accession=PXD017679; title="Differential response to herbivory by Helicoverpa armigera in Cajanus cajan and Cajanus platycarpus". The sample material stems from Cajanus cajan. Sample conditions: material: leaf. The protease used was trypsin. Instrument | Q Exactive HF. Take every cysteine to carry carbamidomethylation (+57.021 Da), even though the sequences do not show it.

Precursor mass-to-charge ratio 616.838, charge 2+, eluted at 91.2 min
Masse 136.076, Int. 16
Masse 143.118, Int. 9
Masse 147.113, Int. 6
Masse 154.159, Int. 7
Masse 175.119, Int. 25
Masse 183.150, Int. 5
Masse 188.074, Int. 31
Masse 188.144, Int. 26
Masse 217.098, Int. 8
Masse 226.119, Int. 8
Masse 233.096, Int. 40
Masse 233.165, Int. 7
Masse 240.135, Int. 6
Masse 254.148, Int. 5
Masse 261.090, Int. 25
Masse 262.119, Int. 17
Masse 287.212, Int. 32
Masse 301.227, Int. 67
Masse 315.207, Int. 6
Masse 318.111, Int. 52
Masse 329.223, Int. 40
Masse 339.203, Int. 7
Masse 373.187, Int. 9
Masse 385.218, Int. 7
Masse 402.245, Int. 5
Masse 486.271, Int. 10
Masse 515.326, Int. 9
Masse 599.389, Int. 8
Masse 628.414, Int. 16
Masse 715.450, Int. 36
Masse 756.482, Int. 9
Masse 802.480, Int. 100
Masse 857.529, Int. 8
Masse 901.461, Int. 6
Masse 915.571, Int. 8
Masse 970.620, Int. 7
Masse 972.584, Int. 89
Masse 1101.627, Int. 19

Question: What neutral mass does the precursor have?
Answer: By the relation M = (m/z − 1.00728) × 2, M is 1231.661 Da.

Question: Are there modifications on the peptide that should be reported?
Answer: No modifications to list.

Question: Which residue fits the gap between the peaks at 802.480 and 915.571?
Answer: That is a gap of 113.091, so it matches leucine or isoleucine (L/I) (residue mass 113.084).

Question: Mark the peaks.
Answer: 175.119 [y1]; 402.245 [y3]; 515.326 [y4]; 628.414 [y5]; 715.450 [y6]; 802.480 [y7]; 915.571 [y8]; 972.584 [y9]; 1101.627 [y10]; 261.090 [b2]; 318.111 [b3]; 385.218 [y3-NH3]; 233.096 [a2]

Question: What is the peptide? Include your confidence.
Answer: MEGLSSLINLR (very strong, 99%)

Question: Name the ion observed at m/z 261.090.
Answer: The m/z 261.090 peak is b2, meaning the first 2 residues (ME), charge 1+.